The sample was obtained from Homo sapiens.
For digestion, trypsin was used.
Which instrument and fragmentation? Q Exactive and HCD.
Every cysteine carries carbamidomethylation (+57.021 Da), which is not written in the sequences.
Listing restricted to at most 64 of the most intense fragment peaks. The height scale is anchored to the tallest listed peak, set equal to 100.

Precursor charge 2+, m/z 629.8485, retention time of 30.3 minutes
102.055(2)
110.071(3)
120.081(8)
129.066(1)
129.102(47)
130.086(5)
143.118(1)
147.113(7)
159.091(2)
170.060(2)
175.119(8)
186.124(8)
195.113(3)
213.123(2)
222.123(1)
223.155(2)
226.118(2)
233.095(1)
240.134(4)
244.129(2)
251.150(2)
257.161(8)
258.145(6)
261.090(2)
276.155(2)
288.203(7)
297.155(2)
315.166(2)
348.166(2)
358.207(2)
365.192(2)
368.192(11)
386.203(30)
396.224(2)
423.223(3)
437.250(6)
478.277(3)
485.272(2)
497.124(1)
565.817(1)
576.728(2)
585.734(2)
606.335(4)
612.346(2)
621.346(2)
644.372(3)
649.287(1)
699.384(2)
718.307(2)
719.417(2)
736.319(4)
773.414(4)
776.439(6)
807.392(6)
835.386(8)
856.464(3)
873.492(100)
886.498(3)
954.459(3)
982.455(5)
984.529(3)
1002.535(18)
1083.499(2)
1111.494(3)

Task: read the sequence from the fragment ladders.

The uncharged mass of the precursor at m/z 629.8485 (2+) is 1257.682 Da.

y ladder (C-terminus first), start = water + proton (19.018):
y1 175.119: +156.101 = R
y2 365.192: +190.073 = W(+3.99)
y3 478.277: +113.085 = L/I
y4 606.335: +128.058 = Q
y5 719.417: +113.082 = L/I
y6 776.439: +57.022 = G
y7 873.492: +97.053 = P
y8 1002.535: +129.043 = E
Mass difference, last y ion to MH+: 256.15 = possibly K + Q (order not shown)

b series, N-terminal residue first, counted from a proton (1.007):
b(n) 129.066: +128.059 = possibly Q, or A + G (order not shown)
b(n) 257.161: +128.095 = K
b(n) 386.203: +129.042 = E

These singly charged ions give only part of the sequence: [gap 128.059]KEPGLQLW[Trp->Kynurenin]R. I and L are not distinguished.

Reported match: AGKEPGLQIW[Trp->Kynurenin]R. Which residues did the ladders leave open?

The gap of 128.059 is AG, calculated 128.059.
The peptide's calculated mass is 1257.683 Da.

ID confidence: probable
Explained peaks:
102.055	immonium E
129.066	b2
159.091	immonium W
175.119	y1
186.124	internal GK
240.134	b3-NH3
257.161	b3
258.145	internal KE
297.155	internal GKE-H2O
315.166	internal GKE
348.166	y2-NH3
358.207	a4
365.192	y2
368.192	b4-H2O
386.203	b4
396.224	internal PGLQ
437.250	y7 2+
478.277	y3
565.817	y9 2+
606.335	y4
699.384	internal PGLQIW[Trp->Kynurenin]
719.417	y5
776.439	y6
856.464	y7-NH3
873.492	y7
984.529	y8-H2O
1002.535	y8